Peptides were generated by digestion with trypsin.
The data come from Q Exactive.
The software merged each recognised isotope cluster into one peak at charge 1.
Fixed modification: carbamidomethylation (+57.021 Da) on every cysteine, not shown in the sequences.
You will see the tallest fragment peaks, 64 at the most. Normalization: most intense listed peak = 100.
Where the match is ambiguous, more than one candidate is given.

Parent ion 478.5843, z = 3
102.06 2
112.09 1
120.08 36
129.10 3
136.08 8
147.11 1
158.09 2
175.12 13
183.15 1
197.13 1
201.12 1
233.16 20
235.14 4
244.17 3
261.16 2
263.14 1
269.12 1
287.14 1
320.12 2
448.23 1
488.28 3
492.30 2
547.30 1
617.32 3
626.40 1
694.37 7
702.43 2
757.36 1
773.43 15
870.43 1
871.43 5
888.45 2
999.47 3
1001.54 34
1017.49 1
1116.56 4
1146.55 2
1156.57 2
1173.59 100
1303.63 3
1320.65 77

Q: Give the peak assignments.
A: 175.12: y1, 488.28: y4, 617.32: y5, 773.43: y6, 888.45: y7, 1001.54: y8, 1116.56: y9, 1173.59: y10, 1320.65: y11, 261.16: b2, 1017.49: b9, 158.09: y1-17, 287.14: y2-17, 871.43: y7-17, 1156.57: y10-17, 1303.63: y11-17, 233.16: a2, 320.12: int FGD, 102.06: immonium E, 112.09: immonium R-17, 120.08: immonium F

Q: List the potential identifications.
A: LFGDIDREALER
ID confidence: 0.99

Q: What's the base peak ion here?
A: Ion: y10. m/z: 1173.59. Corresponds to the last 10 residues (GDIDREALER), charge 1+.

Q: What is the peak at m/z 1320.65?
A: At m/z 1320.65: y11, corresponding to the last 11 residues (FGDIDREALER), charge 1+.

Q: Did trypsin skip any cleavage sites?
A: Number missed: 1, directly after R7.